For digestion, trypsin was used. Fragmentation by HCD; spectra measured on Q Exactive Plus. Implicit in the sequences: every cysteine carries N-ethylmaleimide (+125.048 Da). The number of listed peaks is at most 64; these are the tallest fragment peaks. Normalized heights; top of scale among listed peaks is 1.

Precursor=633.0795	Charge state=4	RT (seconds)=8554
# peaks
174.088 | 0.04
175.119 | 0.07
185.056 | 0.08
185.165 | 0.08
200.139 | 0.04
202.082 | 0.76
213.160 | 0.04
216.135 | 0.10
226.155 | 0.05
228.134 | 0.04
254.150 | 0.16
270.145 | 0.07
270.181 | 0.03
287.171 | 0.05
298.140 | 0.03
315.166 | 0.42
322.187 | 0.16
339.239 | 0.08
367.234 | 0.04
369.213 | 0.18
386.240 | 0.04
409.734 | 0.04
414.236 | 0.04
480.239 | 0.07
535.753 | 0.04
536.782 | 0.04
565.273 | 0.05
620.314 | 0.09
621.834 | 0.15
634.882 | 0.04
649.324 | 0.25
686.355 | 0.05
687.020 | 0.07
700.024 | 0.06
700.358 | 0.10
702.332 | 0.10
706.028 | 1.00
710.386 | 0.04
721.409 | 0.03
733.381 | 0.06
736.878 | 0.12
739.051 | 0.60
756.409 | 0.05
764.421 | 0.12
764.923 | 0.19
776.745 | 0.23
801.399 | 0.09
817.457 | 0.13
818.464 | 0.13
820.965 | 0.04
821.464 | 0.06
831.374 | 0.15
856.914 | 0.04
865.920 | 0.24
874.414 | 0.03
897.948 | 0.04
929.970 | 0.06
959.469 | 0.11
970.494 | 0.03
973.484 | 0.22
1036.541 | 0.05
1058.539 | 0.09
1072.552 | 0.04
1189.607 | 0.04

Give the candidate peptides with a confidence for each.
1. SNLVGISKEETEGLLKEHNEFR (prob. 99%)

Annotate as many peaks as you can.
706.03,y18+++
202.08,b2
739.05,y19+++
315.17,b3
649.32,y16+++
865.92,y14++
776.75,y20+++
973.48,y16++
322.19,y2
831.37,y6
621.83,y10++
736.88,y12++
959.47,y7
702.33,y5
216.14,int SK
801.40,y13++
1058.54,y18++
620.31,y15+++
185.06,b2-NH3
185.17,int LV-CO
175.12,y1
480.24,y7++
687.02,y17+++
929.97,y15++
287.17,a3
686.36,y11++
565.27,y4
536.78,y8++
1072.55,y8
228.13,int NL
174.09,a2
213.16,int LV
386.24,a4
414.24,b4
200.14,int NL-CO
856.91,y14-H2O++
298.14,b3-NH3
270.18,int LVG

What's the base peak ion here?
The identity of the m/z 706.028 peak is y18+++: the last 18 residues (GISKEETEGLLKEHNEFR), charge 3+.

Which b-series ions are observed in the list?
b2, b3 and b4.

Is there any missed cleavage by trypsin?
2 found, after K8 and K16.